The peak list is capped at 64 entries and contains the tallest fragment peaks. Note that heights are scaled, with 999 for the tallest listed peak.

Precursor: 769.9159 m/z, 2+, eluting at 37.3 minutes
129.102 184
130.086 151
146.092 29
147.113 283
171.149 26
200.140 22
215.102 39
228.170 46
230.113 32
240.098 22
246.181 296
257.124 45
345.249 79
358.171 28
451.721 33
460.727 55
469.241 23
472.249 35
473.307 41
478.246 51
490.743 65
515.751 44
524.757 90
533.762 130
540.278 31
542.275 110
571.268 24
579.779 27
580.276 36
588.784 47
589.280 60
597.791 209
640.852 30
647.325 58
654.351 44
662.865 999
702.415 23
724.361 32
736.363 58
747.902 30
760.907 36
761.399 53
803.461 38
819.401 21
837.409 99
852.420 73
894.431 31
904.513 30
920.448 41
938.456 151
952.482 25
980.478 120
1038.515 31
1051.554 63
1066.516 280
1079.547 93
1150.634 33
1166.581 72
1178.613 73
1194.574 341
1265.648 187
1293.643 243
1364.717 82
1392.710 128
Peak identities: [(662.865, "y11++"), (1194.574, "b10"), (246.181, "y2"), (147.113, "y1"), (1066.516, "b9"), (1293.643, "b11"), (597.791, "b10++"), (1265.648, "a11"), (129.102, "y1-H2O"), (130.086, "y1-NH3"), (938.456, "b8"), (533.762, "b9++"), (1392.710, "b12"), (837.409, "b7"), (524.757, "b9-H2O++"), (1364.717, "a12"), (345.249, "y3"), (1166.581, "a10"), (589.280, "b10-NH3++"), (647.325, "b11++"), (736.363, "b6"), (460.727, "b8-H2O++"), (761.399, "prec-NH3++"), (588.784, "b10-H2O++"), (228.170, "y2-H2O"), (257.124, "internal-QQ"), (654.351, "y11-NH3++"), (920.448, "b8-H2O"), (473.307, "y4"), (215.102, "b2"), (803.461, "y7"), (760.907, "prec-H2O++"), (472.249, "b4"), (230.113, "internal-TQ"), (1038.515, "a9"), (904.513, "y8"), (358.171, "internal-TQQ"), (702.415, "y6"), (819.401, "b7-H2O")]
Call: VDTRYTTTQQVVK (99%)
Mods: none | Monoisotopic mass: 1537.8100 Da | Mass error: +4.7 ppm | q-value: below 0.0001 | Observed mass: 1537.817 Da | Order not shown by the fragments: V1-D2, T3-R4

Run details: For digestion, trypsin was used. The instrument was Orbitrap Exploris 480, and the fragmentation method was HCD.